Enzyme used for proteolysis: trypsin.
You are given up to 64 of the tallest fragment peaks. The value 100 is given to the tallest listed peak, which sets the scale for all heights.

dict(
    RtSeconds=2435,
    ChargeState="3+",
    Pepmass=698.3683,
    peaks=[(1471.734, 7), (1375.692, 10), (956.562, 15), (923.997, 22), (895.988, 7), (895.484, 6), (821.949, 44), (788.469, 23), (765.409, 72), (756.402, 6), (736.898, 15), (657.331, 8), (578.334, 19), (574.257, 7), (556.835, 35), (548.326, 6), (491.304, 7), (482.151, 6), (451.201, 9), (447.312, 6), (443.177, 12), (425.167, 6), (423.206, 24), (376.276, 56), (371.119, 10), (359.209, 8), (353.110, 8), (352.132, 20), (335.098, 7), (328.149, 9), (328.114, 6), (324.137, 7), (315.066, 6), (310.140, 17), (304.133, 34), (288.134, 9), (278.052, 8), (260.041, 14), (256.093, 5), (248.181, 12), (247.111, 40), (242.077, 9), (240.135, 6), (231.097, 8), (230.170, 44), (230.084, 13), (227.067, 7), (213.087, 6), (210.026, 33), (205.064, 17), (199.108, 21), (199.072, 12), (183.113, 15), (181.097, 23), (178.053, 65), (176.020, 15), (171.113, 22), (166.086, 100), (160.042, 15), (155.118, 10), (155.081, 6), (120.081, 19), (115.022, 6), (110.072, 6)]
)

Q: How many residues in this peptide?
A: Residues: 18.

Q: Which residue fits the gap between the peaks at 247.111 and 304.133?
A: Taking the difference yields 57.022, in agreement with glycine (G), residue mass 57.021.

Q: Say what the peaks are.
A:
ion	m/z
immonium F	120.081
b2-CH4SO	183.113
cleaved tag	230.170
b3-CH4SO	240.135
b2	247.111
b3	304.133
internal M[+15.9949]GF	352.132
y1	376.276
a4	423.206
b4	451.201
y2	491.304
y8-NH3 2+	548.326
y8 2+	556.835
y3	578.334
y12 2+	736.898
y13-H2O 2+	756.402
y13 2+	765.409
y5	788.469
y14 2+	821.949
y15 2+	895.484
y15 2+ isotope	895.988
y16 2+	923.997
y7	956.562

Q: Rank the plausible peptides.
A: VM[+15.9949]GFIGGTSDRPAPISDK[+229.1629] (confidence 0.99)

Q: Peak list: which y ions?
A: y1, y2, y3, y5, y7, y8, y12, y13, y14, y15 and y16.

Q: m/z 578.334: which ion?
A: The ion y3 gives the peak at m/z 578.334; it corresponds to the last 3 residues (SDK), charge 1+.